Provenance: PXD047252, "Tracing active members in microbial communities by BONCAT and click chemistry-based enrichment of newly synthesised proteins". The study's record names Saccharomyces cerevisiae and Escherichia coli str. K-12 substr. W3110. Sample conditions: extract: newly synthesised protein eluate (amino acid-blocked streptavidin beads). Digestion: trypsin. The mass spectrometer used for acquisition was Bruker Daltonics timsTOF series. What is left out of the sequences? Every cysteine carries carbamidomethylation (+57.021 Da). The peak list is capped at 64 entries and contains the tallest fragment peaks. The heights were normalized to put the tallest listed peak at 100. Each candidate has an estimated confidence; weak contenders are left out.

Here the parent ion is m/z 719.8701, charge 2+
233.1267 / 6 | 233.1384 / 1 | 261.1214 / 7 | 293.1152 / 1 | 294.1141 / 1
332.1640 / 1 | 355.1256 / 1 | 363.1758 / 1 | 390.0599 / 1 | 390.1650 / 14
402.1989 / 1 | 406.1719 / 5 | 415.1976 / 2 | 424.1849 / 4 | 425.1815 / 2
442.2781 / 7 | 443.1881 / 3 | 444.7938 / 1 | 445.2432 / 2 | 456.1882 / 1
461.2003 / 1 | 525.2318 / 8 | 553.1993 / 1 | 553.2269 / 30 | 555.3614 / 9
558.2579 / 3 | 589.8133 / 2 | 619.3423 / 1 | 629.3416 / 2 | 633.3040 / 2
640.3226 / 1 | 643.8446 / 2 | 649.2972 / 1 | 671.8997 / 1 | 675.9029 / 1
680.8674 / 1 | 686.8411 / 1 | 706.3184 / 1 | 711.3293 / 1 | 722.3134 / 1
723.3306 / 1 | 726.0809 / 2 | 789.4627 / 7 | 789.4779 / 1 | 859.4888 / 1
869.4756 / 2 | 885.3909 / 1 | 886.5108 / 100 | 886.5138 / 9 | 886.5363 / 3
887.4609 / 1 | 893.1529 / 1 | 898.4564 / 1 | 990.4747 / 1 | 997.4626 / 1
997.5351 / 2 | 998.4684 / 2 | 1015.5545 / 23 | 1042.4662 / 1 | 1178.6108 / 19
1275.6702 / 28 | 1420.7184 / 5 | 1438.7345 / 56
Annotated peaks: 442.2781 is y4, 555.3614 is y5, 789.4627 is y7, 886.5138 is y8, 1015.5545 is y9, 1178.6108 is y10, 589.8133 is y10^2, 1275.6702 is y11, 261.1214 is b2, 424.1849 is b3, 553.2269 is b4, 997.4626 is b8, 869.4756 is y8-NH3, 997.5351 is y9-H2O, 629.3416 is y11-H2O^2, 406.1719 is b3-H2O, 233.1267 is a2, 525.2318 is a4, 1438.7345 is prec, 293.1152 is internal YE, 390.1650 is internal PYE, 445.2432 is internal PAYL, 461.2003 is internal YEPA, 558.2579 is internal PYEPA, 998.4684 is b8 isotope
Matches:
* YPYEPAYLPVAR: 99%
Formula: C70H99N15O18 | Calculated mass: 1437.7293 Da | Error: -2.5 ppm | Cleavages seen: 7 of 11 | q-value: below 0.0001 | Protein match: Starvation-sensing protein RspA (rspA, P38104) | Precursor neutral mass: 1437.726 Da